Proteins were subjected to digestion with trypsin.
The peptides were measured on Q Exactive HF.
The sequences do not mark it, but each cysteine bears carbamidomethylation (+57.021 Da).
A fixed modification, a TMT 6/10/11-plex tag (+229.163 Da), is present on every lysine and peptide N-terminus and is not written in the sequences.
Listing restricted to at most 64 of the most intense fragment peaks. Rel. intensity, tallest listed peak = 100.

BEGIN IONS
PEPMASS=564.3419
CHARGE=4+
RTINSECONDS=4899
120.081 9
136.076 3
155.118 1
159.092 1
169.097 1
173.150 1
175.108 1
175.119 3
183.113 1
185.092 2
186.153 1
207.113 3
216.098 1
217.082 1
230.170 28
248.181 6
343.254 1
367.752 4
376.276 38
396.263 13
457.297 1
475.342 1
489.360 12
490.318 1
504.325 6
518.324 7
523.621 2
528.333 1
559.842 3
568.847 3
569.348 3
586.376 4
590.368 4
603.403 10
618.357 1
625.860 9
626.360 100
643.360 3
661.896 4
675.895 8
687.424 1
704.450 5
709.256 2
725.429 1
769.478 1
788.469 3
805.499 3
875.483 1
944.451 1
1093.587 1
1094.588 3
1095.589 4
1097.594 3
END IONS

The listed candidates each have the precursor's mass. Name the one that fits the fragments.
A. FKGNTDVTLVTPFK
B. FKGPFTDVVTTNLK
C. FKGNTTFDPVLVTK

Answer B: FKGPFTDVVTTNLK. For the b and y ions, the match counts are 3 for A, 12 for B and 3 for C.

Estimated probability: 0.99
Peak assignments:
120.081	Imm-F
216.098	int(TN)
217.082	int(TD)
230.170	cleaved tag
367.752	b2++
376.276	y1+
396.263	b3++
489.360	y2+
518.324	b5++
568.847	b6++
569.348	b6++ isotope
586.376	y3-NH3+
603.403	y3+
626.360	b7++
675.895	b8++
687.424	y4-NH3+
704.450	y4+
725.429	b9++
788.469	y5-NH3+
805.499	y5+